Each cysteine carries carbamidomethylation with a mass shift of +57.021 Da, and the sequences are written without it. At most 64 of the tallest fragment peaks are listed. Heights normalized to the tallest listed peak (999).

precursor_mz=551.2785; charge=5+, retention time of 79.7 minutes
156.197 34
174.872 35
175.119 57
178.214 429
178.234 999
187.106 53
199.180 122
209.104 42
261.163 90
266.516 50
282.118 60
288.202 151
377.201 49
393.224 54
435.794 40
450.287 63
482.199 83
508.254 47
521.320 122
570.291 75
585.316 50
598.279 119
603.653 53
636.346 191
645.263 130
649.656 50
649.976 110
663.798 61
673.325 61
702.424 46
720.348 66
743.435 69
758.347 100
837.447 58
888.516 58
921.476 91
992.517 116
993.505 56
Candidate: SGHEAYIVSHNMLLAHADAVDAFRK (0.99)
Molecular formula: C121H186N36O36S | Calculated monoisotopic mass: 2751.3551 Da | Mass error: +0.4 ppm | Explained intensity: 36% | Bonds covered: 15 of 24 | Precursor neutral mass: 2751.356 Da | Order not fixed by the main ion series: S1-H3, E4-A5, V8-S9, H10-N11, L14-A15, D18-A19, F23-K25
Assignments: 261.163: y4(2+), 282.118: b3, 377.201: y10(3+), 393.224: int. LAHA, 450.287: y3, 482.199: b5, 521.320: y4, 598.279: b11(2+), 603.653: y16(3+), 636.346: y5, 645.263: b6, 663.798: b12(2+), 673.325: b19(3+), 720.348: b13(2+), 758.347: b7, 921.476: y8, 992.517: y9

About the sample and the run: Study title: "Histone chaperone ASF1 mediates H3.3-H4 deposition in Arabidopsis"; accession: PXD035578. Sampled organism(s): Arabidopsis thaliana. The study asks whether the Arabidopsis histone chaperone ASF1 works with the HIRA (H3.3) or CAF-1 (H3.1) deposition pathway. Immunoprecipitation-mass spectrometry of tagged ASF1A and ASF1B from inflorescences identified interacting proteins, alongside genetic, chromatin and transcriptomic analyses of asf1 mutants. Sample details: strain: Col-0; method: IP-MS, 140 min gradient, Orbitrap. The enzyme used for digestion was trypsin. Peptides were fragmented with HCD.